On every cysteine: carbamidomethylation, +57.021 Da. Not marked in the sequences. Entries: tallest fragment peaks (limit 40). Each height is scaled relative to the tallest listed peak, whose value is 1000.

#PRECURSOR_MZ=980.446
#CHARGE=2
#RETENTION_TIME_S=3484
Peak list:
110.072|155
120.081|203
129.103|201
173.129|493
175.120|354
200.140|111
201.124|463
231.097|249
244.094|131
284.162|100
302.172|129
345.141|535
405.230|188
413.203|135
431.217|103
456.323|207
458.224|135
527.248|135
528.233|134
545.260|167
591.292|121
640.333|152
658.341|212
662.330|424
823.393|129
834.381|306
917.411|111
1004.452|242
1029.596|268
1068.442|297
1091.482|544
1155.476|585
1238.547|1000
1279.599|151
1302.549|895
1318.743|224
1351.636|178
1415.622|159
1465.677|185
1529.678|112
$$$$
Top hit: TVTENIFSSM(ox)GDAGEMVR, 0.99
Modifications: oxidation on M10
Chemical formula: C80H130N22O31S2
Calculated monoisotopic mass: 1958.8714 Da
Matched intensity: 86%
Protein: Talin-1 (TLN1, Q9Y490)
Taxon: Homo sapiens
Residues the ladder does not order: T1-V2, S9-M10, G11-D12, G14-E15, M16-V17
What each peak is: 1238.547 -> y12-CH4SO, 1302.549 -> y12, 1155.476 -> y11, 1091.482 -> y11-CH4SO, 345.141 -> int. TEN, 173.129 -> a2, 201.124 -> b2, 662.330 -> y6, 175.120 -> y1, 834.381 -> y8, 1068.442 -> y10, 231.097 -> int. TE, 1004.452 -> y10-CH4SO, 658.341 -> b6, 120.081 -> F immonium, 405.230 -> y3, 1465.677 -> y14-CH4SO, 1351.636 -> y13-CH4SO, 545.260 -> b5, 1415.622 -> y13, 640.333 -> b6-H2O, 458.224 -> int. TENI, 413.203 -> b4-H2O, 527.248 -> b5-H2O, 528.233 -> b5-NH3, 244.094 -> int. EN, 302.172 -> b3, 591.292 -> y5, 1529.678 -> y14, 917.411 -> y9-CH4SO, 431.217 -> b4, 284.162 -> b3-H2O

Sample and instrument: Species: Homo sapiens. The sample: material: liver tissue; method: LC-MS/MS, Q Exactive HF. Frag. method: HCD.